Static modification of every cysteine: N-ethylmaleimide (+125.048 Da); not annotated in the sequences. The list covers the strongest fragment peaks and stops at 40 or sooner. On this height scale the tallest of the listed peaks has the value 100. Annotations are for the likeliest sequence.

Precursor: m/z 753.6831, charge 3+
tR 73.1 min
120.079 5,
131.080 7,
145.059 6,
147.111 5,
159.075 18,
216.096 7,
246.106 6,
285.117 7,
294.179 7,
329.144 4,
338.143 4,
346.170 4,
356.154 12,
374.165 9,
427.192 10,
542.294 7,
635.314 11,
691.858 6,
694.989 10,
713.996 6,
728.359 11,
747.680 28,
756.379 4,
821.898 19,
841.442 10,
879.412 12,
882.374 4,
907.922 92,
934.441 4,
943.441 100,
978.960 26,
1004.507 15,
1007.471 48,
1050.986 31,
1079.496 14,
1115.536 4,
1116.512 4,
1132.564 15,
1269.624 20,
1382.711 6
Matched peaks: Imm-F = 120.079 | a2 = 131.080 | internal-GS = 145.059 | y1 = 147.111 | b2 = 159.075 | internal-SGA = 216.096 | b3 = 246.106 | b4-H2O = 285.117 | y2 = 294.179 | a5 = 346.170 | b5-H2O = 356.154 | b5 = 374.165 | b6-H2O = 427.192 | y4 = 542.294 | y10^2+ = 635.314 | y11^2+ = 691.858 | y6 = 728.359 | precursor-H2O^3+ = 747.680 | y12^2+ = 756.379 | y13^2+ = 821.898 | y7 = 841.442 | y14^2+ = 879.412 | y15^2+ = 907.922 | y16-H2O^2+ = 934.441 | y16^2+ = 943.441 | y17^2+ = 978.960 | y8 = 1004.507 | y18^2+ = 1007.471 | y19^2+ = 1050.986 | y20^2+ = 1079.496 | y9-NH3 = 1115.536 | y9 = 1132.564 | y10 = 1269.624 | y11 = 1382.711
Hits:
1) TGSGAAGDMEIHQYLGETFFK (very high)
Modified residues: none | Formula: C100H147N25O33S | Precursor mass error: -1.7 ppm | Backbone bonds with an ion: 18 of 20 | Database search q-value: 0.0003 | Observed mass: 2258.027 Da | Order not shown by the fragments: G16-E17, T18-F19

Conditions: The study covers Yarrowia lipolytica and Rhodotorula toruloides. Experimental condition: strain: IFO0880; material: cells; method: label-free data-dependent acquisition, Orbitrap Fusion Lumos. The protein sample was treated with trypsin for digestion. MS2 fragmentation method: HCD.